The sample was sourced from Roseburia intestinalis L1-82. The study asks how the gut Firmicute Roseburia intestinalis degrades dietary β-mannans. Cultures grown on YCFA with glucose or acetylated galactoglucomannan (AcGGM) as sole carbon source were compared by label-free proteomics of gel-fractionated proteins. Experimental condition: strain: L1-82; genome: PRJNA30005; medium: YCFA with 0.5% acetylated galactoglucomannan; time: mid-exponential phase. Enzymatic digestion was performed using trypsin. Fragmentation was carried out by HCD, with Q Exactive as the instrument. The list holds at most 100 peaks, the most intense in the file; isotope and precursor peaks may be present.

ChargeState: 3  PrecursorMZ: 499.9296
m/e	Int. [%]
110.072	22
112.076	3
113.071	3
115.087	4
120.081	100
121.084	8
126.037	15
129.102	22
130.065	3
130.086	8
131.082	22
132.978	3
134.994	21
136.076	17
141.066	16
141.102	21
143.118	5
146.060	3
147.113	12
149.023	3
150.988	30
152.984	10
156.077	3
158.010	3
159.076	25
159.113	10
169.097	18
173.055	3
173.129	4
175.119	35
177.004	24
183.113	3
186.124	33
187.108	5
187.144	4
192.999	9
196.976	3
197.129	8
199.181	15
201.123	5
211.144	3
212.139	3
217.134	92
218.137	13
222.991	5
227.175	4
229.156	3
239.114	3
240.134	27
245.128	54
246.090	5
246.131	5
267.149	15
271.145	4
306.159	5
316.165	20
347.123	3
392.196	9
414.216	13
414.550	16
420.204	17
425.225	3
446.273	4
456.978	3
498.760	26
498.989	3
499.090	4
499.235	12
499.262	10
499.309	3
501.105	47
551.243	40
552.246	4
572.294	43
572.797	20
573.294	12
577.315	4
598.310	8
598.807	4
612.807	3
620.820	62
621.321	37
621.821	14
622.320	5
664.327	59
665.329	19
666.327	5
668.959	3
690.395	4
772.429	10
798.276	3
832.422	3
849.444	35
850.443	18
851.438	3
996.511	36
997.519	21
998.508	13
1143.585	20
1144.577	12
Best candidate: ASVPFFK[Carbamidomethyl]LMNMR
Est. probability: 0.90
Explained intensity: 64%; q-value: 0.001; From protein: short-chain-enoyl-CoA hydratase (crt, C7G753); Location: 93-104; Precursor neutral mass: 1496.767 Da; Order taken from the database: A1-S2
Fragment ions:
y1: 175.119
y2: 306.159
y3: 420.204
y4: 551.243
y5: 664.327
y6: 849.444
y6++: 425.225
y7: 996.511
y8: 1143.585
y8++: 572.294
y9++: 620.820
y9+++: 414.216
b2: 159.076
y6-NH3: 832.422
b2-H2O: 141.066
b3-H2O: 240.134
a2: 131.082
int(SV-CO): 159.113
int(SV-H2O): 169.097
int(SV): 187.108
int(VP): 197.129
int(PF-CO): 217.134
int(PF): 245.128
int(MN): 246.090
int(PFF): 392.196
int(FK[Carbamidomethyl]L): 446.273
int(PFFK[Carbamidomethyl]): 577.315
int(PFFK[Carbamidomethyl]L): 690.395
Imm-F: 120.081
Imm-F isotope: 121.084
int(PF-CO) isotope: 218.137
int(PF) isotope: 246.131
y9+++ isotope: 414.550
y4 isotope: 552.246
y8++ isotope: 572.797
y8++ 2nd isotope: 573.294
y9++ isotope: 621.321
y9++ 2nd isotope: 621.821
y9++ 3rd isotope: 622.320
y5 isotope: 665.329
y5 2nd isotope: 666.327
y6 isotope: 850.443
y6 2nd isotope: 851.438
y7 isotope: 997.519